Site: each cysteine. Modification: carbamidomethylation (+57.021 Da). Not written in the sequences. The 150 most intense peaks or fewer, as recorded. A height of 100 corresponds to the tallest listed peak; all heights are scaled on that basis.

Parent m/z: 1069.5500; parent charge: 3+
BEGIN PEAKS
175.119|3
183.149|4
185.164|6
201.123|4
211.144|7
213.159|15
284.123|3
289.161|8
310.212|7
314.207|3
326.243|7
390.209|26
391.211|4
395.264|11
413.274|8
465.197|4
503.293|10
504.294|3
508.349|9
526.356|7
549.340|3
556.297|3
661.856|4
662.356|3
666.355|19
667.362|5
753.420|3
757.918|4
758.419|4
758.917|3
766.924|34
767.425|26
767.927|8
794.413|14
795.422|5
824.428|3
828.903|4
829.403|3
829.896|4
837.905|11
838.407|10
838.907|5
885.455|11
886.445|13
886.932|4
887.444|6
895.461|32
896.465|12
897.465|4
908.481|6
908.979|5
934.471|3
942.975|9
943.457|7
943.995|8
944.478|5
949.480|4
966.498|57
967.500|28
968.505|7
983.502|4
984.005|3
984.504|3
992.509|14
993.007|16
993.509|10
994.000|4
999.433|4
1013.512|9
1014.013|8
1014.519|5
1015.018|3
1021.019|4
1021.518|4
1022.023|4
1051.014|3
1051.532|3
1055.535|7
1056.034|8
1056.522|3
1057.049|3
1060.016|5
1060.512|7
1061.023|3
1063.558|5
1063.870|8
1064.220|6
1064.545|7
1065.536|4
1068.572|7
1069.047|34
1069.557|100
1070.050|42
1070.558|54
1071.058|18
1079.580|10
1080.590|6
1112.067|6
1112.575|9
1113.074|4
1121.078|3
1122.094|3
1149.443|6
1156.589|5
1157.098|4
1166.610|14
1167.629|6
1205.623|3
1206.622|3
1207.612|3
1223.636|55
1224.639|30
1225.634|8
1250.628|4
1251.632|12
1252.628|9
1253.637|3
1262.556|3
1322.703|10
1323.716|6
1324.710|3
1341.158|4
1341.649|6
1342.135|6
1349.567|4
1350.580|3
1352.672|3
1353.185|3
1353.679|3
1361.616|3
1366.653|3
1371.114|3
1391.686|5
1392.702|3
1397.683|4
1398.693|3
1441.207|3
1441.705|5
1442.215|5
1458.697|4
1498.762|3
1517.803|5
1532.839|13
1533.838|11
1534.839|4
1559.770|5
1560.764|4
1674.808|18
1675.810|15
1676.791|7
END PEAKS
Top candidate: LLSICSLLTDCNPADPLVGSIATQYLTNR isolated at M+1
Posterior probability: 0.85
Other contenders: another sequence or form (prob. 0.15)
PTMs: only the fixed ones; Calculated monoisotopic mass: 3204.6159 Da; Intensity explained: 42%; Cleavages seen: 15 of 28; Source protein: Ubiquitin-conjugating enzyme E2 E3 (UBE2E3, Q969T4); Species: Homo sapiens; Measured neutral mass: 3205.628 Da (M+1 peak); Residues whose order the peaks leave open: L1-S3, I4-N12, P13-D15, P16-L17
What each peak is:
175.119,y1
183.149,internal PL-CO
185.164,internal LV-CO
201.123,internal LS
211.144,internal PL
213.159,internal LV
284.123,internal PAD
289.161,y2
310.212,internal PLV
314.207,b3
390.209,y3
391.211,y3 isotope
503.293,y4
504.294,y4 isotope
661.856,y12++
662.356,y12++ isotope
666.355,y5
667.362,y5 isotope
757.918,y14-H2O++
758.419,y14-H2O++ isotope
758.917,y14-H2O++ 2nd isotope
766.924,y14++
767.425,y14++ isotope
767.927,y14++ 2nd isotope
794.413,y6
795.422,y6 isotope
895.461,y7
896.465,y7 isotope
897.465,y7 2nd isotope
908.481,y17++
908.979,y17++ isotope
949.480,y8-NH3
966.498,y8
967.500,y8 isotope
968.505,y8 2nd isotope
1079.580,y9
1080.590,y9 isotope
1166.610,y10
1205.623,y11-H2O
1206.622,y11-H2O isotope
1223.636,y11
1224.639,y11 isotope
1225.634,y11 2nd isotope
1322.703,y12
1323.716,y12 isotope
1324.710,y12 2nd isotope
1532.839,y14
1533.838,y14 isotope
1534.839,y14 2nd isotope

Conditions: The origin of the sample is Homo sapiens. MS/MS fragmentation: HCD.